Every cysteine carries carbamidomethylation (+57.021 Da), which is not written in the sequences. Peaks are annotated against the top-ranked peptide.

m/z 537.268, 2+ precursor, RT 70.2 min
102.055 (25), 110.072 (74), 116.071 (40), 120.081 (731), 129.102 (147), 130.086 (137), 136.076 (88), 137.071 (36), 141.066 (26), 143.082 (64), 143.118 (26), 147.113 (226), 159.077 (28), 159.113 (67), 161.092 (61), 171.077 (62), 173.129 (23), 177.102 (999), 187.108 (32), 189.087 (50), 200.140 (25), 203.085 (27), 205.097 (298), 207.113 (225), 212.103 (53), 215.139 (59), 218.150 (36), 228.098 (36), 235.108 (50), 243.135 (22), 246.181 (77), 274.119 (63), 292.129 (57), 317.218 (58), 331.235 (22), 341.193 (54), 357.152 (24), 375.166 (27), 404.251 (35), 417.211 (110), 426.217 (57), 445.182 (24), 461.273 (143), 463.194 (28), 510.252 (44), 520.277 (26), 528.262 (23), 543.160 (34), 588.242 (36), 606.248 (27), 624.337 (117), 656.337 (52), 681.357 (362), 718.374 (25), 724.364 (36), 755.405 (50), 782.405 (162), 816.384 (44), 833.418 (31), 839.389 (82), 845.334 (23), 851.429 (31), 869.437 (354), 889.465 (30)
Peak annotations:
mz,ion
147.113,y1
246.181,y2
317.218,y3
404.251,y4
461.273,y5
624.337,y6
681.357,y7
782.405,y8
869.437,y9
205.097,b2
292.129,b3
129.102,y1-H2O
130.086,y1-NH3
851.429,y9-H2O
426.217,y9-H2O(2+)
274.119,b3-H2O
375.166,b4-H2O
177.102,a2
528.262,p-H2O(2+)
141.066,internal TG-H2O
159.077,internal TG
161.092,internal ST-CO
171.077,internal ST-H2O
189.087,internal ST
207.113,internal FS-CO
235.108,internal FS
120.081,immonium F
136.076,immonium Y
ID: GFSTGYGSAVK
Confidence: 0.99
PTMs: none
Protein's organism: Homo sapiens
Precursor neutral mass: 1072.521 Da
Order taken from the database: G1-F2

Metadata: The origin of the sample is Homo sapiens. The sample: method: Q Exactive, LC-MS/MS. Precursor fragmentation: HCD.